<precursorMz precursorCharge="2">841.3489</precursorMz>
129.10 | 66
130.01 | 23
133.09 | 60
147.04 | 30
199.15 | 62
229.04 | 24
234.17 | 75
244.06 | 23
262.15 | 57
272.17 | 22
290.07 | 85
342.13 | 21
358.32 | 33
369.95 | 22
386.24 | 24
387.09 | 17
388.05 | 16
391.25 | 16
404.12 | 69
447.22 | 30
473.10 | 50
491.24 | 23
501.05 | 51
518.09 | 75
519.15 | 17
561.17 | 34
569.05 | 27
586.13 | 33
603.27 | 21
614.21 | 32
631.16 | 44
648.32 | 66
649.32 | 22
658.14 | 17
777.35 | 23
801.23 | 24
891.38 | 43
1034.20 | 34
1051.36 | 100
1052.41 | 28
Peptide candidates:
1) C(cam)ENNIC(cam)NESNNVSK	99%
PTMs: carbamidomethylation on C1 and carbamidomethylation on C6
Theoretical neutral mass: 1680.6832 Da
Error: +0.0 ppm
Intensity explained: 70%
Backbone bonds with an ion: 11 of 13
Order not fixed by the main ion series: C1-E2, N11-V12
Annotation: y(1)-H2O at 129.10; a(1) at 133.09; y(1) at 147.04; y(2) at 234.17; a(2) at 262.15; b(2)-H2O at 272.17; b(2) at 290.07; b(3) at 404.12; y(4) at 447.22; b(4)-NH3 at 501.05; b(4) at 518.09; b(4) M+1 at 519.15; y(5) at 561.17; a(5) at 603.27; b(5)-NH3 at 614.21; b(5) at 631.16; y(6) at 648.32; y(6) M+1 at 649.32; y(7) at 777.35; y(8) at 891.38; b(8) at 1034.20; y(9) at 1051.36; y(9) M+1 at 1052.41

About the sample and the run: Source species: Plasmodium berghei anka. Sample conditions: strain: ANKA. Fragment m/z values are accurate only to about 0.5.